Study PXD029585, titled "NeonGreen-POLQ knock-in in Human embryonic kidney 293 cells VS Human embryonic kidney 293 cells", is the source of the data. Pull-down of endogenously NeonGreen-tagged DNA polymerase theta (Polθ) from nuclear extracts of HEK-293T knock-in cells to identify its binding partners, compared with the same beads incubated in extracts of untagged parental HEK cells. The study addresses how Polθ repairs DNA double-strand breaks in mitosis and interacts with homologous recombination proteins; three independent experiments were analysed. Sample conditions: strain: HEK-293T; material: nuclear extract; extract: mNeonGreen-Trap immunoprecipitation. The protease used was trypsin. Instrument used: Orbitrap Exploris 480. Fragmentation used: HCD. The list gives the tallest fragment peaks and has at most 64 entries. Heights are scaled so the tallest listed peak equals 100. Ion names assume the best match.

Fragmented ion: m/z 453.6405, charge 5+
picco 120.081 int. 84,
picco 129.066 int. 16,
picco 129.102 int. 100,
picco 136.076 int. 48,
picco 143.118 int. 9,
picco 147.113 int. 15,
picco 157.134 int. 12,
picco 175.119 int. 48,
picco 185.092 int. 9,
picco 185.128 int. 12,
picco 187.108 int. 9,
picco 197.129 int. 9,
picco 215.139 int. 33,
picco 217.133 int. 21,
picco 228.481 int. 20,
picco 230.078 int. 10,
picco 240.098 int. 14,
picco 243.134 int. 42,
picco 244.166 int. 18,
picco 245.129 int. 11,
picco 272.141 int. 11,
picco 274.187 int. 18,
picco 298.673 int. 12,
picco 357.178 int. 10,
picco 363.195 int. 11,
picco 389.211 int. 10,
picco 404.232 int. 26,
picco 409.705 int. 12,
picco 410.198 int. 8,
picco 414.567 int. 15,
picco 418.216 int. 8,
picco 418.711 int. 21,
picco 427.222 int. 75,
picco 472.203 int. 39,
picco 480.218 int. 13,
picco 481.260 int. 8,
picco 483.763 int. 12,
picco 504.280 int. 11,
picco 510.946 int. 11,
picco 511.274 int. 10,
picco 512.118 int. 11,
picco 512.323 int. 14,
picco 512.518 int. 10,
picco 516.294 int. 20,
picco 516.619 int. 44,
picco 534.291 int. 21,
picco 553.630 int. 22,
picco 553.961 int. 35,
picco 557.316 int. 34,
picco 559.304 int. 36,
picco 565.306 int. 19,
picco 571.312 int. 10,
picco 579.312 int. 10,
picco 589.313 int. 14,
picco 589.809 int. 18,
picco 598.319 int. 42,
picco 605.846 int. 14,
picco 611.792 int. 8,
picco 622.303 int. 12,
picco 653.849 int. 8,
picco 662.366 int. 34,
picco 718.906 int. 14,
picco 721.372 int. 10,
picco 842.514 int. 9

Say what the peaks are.
y1 +R at 175.119, y4²⁺ +QHR at 298.673, y5²⁺ +E at 363.195, y6²⁺ +Q at 427.222, y7²⁺ +L at 483.763, y8²⁺ +T at 534.291, y9²⁺ +Q at 598.319, y10²⁺ +K at 662.366, y11²⁺ +L at 718.906, y13³⁺ +EQ at 565.306, b2 +LE at 243.134, b3 +N at 357.178, b4 +D at 472.203, y4-NH3 at 579.312, y6-H2O²⁺ at 418.216, y6-NH3²⁺ at 418.711, y9-H2O²⁺ at 589.313, y9-NH3²⁺ at 589.809, y10-NH3²⁺ at 653.849, a2 at 215.139

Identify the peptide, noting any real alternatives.
LENDVEQLKQTLQEQHRR (99%)

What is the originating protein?
Pleckstrin homology domain-containing family A member 7 (PLEKHA7, Q6IQ23), residues 781 to 798.

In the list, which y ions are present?
y1, y4, y5, y6, y7, y8, y9, y10, y11 and y13.

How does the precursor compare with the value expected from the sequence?
The calculated m/z comes out at 453.6407, for an error of -0.3 ppm.